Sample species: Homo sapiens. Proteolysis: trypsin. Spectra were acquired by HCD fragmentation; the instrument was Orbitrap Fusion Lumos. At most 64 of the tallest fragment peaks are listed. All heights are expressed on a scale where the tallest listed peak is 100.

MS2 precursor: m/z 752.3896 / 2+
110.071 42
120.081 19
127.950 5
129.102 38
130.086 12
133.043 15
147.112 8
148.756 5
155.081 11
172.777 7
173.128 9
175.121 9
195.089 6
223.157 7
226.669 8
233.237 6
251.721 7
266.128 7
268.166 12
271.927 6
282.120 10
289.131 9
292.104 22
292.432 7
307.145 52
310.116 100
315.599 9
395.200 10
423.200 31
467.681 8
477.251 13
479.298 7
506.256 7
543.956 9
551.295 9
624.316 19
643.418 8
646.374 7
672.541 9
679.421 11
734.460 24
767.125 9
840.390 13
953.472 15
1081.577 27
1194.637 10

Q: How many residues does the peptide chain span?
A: Length: 13 residues.

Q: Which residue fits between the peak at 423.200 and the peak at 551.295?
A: Gap of 128.095 observed, consistent with residue mass 128.095 for lysine (K).

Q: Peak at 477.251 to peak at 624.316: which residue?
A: A residue mass of 147.068, that of phenylalanine (F), matches the observed gap of 147.065.

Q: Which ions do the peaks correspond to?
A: 110.071 (immonium H), 120.081 (immonium F), 129.102 (y1-18), 130.086 (y1-17), 133.043 (immonium C(cam)), 147.112 (y1), 195.089 (internal-GH), 282.120 (a3), 289.131 (y2-18), 292.104 (b3-18), 307.145 (y2), 310.116 (b3), 423.200 (b4), 477.251 (y4), 551.295 (b5), 624.316 (y5), 646.374 (b6-18), 840.390 (y7), 953.472 (y8), 1081.577 (y9), 1194.637 (y10)

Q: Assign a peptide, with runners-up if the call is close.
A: DGHIKITDFGLC[+57.0215]K
Confidence in the match: 0.99

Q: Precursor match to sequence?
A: Computed m/z 752.3849, giving +6.3 ppm error.

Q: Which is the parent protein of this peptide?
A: RAC-beta serine/threonine-protein kinase (AKT2, P31751), residues 286 to 298; number of other genes with the same peptide: 2.